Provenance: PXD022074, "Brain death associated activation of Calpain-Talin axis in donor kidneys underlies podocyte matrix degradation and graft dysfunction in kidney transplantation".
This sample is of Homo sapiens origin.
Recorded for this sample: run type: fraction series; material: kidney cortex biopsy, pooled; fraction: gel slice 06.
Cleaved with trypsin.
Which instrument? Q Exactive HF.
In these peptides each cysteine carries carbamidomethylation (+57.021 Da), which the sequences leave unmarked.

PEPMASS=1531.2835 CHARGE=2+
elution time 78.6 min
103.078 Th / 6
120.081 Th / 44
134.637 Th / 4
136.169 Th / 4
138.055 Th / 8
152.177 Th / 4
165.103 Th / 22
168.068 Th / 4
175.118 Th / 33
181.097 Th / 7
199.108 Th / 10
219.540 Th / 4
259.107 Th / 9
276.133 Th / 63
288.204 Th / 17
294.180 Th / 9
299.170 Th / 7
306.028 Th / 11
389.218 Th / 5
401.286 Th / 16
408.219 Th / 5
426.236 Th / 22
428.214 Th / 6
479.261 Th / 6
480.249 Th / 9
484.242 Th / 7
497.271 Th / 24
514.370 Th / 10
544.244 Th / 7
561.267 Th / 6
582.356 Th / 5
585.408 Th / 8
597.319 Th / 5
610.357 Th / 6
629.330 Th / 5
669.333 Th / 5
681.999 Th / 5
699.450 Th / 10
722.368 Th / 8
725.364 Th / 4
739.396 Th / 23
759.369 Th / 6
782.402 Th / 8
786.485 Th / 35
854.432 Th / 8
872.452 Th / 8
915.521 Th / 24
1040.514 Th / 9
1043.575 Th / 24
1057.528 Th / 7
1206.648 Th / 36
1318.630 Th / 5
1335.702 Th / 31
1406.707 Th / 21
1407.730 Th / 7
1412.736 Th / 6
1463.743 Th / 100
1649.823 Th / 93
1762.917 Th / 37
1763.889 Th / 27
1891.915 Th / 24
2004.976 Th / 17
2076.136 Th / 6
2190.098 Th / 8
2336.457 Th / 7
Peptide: FQLGDPTLNALEIWGAEYQESNALLLR (confidence 0.99)
Precursor error: -1.0 ppm
Explained intensity: 74%
Bonds covered: 21 of 26
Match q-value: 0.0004
Protein match: Phosphoribosylformylglycinamidine synthase (PFAS, O15067)
Organism: Homo sapiens
Measured neutral mass: 3060.552 Da
Fragment matches: y1 175.118, y2 288.204, y3 401.286, y4 514.370, y5 585.408, y6 699.450, y7 786.485, y8 915.521, y9 1043.575, y10 1206.648, y11 1335.702, y12 1406.707, y13 1463.743, y14 1649.823, y15 1762.917, y19 2190.098, b2 276.133, b3 389.218, b5 561.267, b7 759.369, b8 872.452, b10 1057.528, b13 1412.736, b2-NH3 259.107, b5-NH3 544.244, b8-H2O 854.432, b10-NH3 1040.514, internal-PT-H2O 181.097, internal-PT 199.108, internal-QLG 299.170, internal-PTLN 426.236, internal-NALE 428.214, internal-PTLNA 497.271, internal-PTLNAL 610.357, imm. F 120.081